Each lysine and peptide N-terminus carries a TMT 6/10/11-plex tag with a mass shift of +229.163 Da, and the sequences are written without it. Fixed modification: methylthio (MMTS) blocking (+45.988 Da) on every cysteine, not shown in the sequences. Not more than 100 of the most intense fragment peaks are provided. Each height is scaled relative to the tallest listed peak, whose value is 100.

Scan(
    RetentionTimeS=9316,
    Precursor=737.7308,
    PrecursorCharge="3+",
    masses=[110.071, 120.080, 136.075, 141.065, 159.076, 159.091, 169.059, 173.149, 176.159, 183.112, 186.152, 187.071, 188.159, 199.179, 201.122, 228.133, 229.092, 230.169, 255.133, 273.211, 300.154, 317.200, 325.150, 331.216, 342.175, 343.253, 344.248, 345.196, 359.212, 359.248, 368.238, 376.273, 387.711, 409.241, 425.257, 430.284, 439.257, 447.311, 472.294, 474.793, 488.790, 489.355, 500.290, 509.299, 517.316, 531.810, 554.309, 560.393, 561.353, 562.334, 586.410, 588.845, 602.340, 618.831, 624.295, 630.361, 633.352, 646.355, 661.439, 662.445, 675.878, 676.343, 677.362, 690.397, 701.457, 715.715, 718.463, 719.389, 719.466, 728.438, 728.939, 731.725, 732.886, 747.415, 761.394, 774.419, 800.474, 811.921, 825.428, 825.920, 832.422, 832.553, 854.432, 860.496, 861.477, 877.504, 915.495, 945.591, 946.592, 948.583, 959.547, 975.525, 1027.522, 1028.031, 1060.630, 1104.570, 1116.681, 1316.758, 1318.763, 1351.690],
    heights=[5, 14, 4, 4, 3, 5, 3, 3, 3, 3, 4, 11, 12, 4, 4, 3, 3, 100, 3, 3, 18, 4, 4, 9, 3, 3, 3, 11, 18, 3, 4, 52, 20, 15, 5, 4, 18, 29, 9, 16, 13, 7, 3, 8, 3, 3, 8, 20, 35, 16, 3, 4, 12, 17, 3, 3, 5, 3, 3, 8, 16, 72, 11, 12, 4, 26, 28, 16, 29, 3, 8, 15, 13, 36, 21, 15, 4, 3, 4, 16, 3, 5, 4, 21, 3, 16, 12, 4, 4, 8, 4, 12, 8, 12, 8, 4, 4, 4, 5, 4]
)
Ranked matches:
1) RYTLNVMEDLGEGQK - confident, 99%
PTMs: only the fixed ones | Monoisotopic mass: 2210.1771 Da | Explained intensity: 47% | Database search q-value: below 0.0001 | From protein: Plastin-3 (Pls3, Q63598) | Position in protein: 504-518 | Neutral mass: 2210.171 Da | Order taken from the database: R1-N5
Labelled peaks:
immonium Y	136.075
cleaved tag	230.169
internal LGE	300.154
y1-NH3	359.248
y1	376.273
b5^2+	439.257
b6^2+	488.790
b7^2+	554.309
y3	561.353
b8^2+	618.831
b3-NH3	633.352
b9^2+	676.343
y4	690.397
precursor-H2O^3+	731.725
b10^2+	732.886
y5	747.415
b11^2+	761.394
b12^2+	825.920
b13^2+	854.432
y6	860.496
b5	877.504
b6-NH3	959.547
y7	975.525
y8	1104.570
b9	1351.690

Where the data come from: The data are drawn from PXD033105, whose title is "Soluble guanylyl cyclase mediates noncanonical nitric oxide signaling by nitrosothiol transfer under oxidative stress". The study covers Mus musculus and Rattus norvegicus. The sample was digested using trypsin. Tandem mass spectra were obtained on Q Exactive HF.